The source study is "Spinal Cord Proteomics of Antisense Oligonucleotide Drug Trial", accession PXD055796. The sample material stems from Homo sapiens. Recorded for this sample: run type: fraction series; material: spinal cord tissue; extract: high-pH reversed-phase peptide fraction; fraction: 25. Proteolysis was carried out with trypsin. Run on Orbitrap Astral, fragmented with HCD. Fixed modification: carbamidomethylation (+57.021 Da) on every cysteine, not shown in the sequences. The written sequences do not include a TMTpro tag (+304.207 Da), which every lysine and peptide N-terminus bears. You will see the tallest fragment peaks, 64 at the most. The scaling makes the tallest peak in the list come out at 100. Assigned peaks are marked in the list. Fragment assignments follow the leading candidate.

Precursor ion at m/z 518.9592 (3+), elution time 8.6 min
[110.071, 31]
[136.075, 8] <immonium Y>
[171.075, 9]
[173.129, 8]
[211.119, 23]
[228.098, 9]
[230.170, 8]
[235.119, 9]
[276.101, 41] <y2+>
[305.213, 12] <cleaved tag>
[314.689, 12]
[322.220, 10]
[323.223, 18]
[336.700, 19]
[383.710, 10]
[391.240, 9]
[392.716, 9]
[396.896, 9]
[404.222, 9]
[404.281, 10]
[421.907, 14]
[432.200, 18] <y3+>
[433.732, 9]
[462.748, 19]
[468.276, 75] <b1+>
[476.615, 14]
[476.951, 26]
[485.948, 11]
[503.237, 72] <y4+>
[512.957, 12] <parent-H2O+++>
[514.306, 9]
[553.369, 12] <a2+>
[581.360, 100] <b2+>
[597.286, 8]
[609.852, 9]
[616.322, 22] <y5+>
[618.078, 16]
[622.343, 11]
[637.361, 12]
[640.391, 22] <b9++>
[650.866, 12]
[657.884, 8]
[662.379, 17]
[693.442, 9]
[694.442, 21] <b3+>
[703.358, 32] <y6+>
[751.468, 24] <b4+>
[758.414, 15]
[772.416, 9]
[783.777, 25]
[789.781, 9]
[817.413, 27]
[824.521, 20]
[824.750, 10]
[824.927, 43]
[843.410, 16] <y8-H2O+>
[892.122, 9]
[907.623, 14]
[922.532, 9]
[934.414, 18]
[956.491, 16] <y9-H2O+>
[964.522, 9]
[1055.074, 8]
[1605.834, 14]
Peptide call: YLLGTSLARPC
Probability: 99%
Mods: only the fixed ones | Residues the ladder does not order: P10-C11